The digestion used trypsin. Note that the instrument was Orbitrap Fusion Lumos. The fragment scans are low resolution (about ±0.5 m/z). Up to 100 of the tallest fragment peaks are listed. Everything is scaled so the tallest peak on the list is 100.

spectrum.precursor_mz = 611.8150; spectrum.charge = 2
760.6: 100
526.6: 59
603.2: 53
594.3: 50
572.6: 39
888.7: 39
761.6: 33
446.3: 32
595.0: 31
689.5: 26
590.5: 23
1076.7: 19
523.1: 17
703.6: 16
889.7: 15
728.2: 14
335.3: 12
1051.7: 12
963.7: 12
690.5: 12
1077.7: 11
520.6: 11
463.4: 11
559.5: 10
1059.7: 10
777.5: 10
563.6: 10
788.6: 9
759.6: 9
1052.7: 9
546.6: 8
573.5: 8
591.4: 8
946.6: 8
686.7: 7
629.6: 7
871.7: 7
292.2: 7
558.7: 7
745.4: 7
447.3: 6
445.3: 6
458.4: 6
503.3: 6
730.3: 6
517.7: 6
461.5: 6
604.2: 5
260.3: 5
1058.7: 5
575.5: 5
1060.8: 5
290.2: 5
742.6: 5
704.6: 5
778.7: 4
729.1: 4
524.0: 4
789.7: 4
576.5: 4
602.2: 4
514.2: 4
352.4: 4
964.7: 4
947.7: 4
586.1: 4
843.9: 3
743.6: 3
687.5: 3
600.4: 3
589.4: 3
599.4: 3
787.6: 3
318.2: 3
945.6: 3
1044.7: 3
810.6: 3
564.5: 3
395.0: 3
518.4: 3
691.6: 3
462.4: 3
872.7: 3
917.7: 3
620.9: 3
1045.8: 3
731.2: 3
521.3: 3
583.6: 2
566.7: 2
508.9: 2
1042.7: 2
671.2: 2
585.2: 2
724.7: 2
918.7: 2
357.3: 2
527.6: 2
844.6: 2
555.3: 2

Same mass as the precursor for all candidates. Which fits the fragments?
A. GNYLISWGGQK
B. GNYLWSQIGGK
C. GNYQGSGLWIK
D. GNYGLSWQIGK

GNYQGSGLWIK, option C. How many b and y ions does each candidate match? 7 for A, 7 for B, 16 for C and 8 for D.

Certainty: secure, 99%
Peak labels:
| m/z | ion |
|---|---|
| 260.3 | y(2) |
| 318.2 | b(3)-NH3 |
| 335.3 | b(3) |
| 445.3 | b(4)-H2O |
| 446.3 | y(3) or b(4)-NH3 |
| 463.4 | b(4) |
| 503.3 | b(5)-NH3 |
| 526.6 | y(9)++ |
| 559.5 | y(4) |
| 589.4 | b(6)-H2O |
| 603.2 | prec-H2O++ |
| 703.6 | y(6) |
| 704.6 | y(6) isotope |
| 742.6 | y(7)-H2O |
| 760.6 | y(7) |
| 761.6 | y(7) isotope |
| 777.5 | b(8) |
| 778.7 | b(8) isotope |
| 888.7 | y(8) |
| 889.7 | y(8) isotope |
| 945.6 | b(9)-H2O |
| 946.6 | b(9)-NH3 |
| 947.7 | b(9)-NH3 isotope |
| 963.7 | b(9) |
| 964.7 | b(9) isotope |
| 1051.7 | y(9) |
| 1052.7 | y(9) isotope |
| 1058.7 | b(10)-H2O |
| 1059.7 | b(10)-NH3 |
| 1060.8 | b(10)-NH3 isotope |
| 1076.7 | b(10) |
| 1077.7 | b(10) isotope |